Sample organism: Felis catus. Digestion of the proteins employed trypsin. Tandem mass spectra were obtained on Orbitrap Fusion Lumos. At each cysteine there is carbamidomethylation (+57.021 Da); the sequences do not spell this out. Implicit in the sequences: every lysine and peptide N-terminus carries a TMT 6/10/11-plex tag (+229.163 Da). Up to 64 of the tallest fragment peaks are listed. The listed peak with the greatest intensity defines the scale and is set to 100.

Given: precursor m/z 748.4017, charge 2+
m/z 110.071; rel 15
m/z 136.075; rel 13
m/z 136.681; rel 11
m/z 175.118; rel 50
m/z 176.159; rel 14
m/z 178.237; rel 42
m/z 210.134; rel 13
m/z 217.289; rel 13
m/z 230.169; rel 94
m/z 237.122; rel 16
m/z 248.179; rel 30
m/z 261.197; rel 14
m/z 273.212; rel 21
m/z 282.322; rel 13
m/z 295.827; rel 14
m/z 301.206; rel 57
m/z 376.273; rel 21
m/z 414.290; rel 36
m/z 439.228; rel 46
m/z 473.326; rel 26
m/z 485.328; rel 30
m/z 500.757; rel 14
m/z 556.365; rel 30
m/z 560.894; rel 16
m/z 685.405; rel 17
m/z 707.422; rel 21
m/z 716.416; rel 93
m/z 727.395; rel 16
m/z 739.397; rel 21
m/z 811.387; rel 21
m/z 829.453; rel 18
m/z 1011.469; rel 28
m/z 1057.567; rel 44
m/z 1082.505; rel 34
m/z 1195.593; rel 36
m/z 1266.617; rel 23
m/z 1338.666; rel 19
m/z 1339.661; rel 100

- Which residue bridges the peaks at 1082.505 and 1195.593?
  With a residue mass of 113.084, leucine or isoleucine (L/I) matches the gap of 113.088.

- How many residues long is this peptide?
  12 residues.

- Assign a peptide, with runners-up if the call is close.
    ALAAESGLDTYR	99%

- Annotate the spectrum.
  175.118 -> y1+ +R, 439.228 -> y3+ +TY, 811.387 -> y7+, 1011.469 -> y9+ +AE, 1082.505 -> y10+ +A, 1195.593 -> y11+ +L, 301.206 -> b1+ +A, 414.290 -> b2+ +L, 485.328 -> b3+ +A, 556.365 -> b4+ +A, 685.405 -> b5+ +E, 829.453 -> b7+ +SG, 1057.567 -> b9+ +LD, 273.212 -> a1+, 739.397 -> parent-H2O++, 136.075 -> Y immonium, 230.169 -> intact tag

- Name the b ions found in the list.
  b1, b2, b3, b4, b5, b7 and b9.

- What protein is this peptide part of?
  N-acetyl-alpha-glucosaminidase (NAGLU, A0ABI7X4W2), residues 54 to 65.

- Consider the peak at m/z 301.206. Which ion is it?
  m/z 301.206 represents b1+, namely the first residue (A), charge 1+.